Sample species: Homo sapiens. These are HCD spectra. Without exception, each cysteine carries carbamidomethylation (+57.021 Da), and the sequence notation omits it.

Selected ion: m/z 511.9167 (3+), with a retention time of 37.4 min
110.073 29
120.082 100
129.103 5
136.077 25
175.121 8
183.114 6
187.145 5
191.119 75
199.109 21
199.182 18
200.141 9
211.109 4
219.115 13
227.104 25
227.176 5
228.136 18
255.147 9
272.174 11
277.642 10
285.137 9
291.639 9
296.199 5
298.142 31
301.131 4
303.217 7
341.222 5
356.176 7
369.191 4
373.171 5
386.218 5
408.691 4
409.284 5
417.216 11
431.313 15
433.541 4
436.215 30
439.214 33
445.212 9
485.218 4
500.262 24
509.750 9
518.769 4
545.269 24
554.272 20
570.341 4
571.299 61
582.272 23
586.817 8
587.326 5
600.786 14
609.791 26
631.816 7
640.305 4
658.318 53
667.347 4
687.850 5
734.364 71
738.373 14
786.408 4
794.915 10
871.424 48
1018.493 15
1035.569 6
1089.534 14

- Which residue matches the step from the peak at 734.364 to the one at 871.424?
  Gap of 137.060 observed, consistent with residue mass 137.059 for histidine (H).

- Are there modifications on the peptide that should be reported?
  No reportable modification.

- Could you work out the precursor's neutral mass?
  From (m/z − 1.00728) × 3 we get 1532.728 Da.

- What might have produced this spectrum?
  - AFPEAFHYANNPR, near certain

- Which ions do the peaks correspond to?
  110.07: H immonium; 120.08: F immonium; 136.08: Y immonium; 175.12: y1; 191.12: a2; 199.11: internal PE-CO; 219.12: b2; 227.10: internal PE; 255.15: y2-NH3; 272.17: y2; 277.64: y5-NH3²⁺; 285.14: internal FH; 298.14: internal PEA; 301.13: internal HY; 356.18: internal AFH; 369.19: y3-NH3; 386.22: y3; 417.22: a4; 436.22: y7²⁺; 439.21: y11³⁺; 445.21: b4; 485.22: internal EAFH; 500.26: y4; 509.75: y8²⁺; 545.27: y9²⁺; 554.27: y5-NH3; 571.30: y5; 582.27: internal PEAFH; 600.79: y10-H2O²⁺; 609.79: y10²⁺; 658.32: y11²⁺; 734.36: y6; 871.42: y7; 1018.49: y8; 1089.53: y9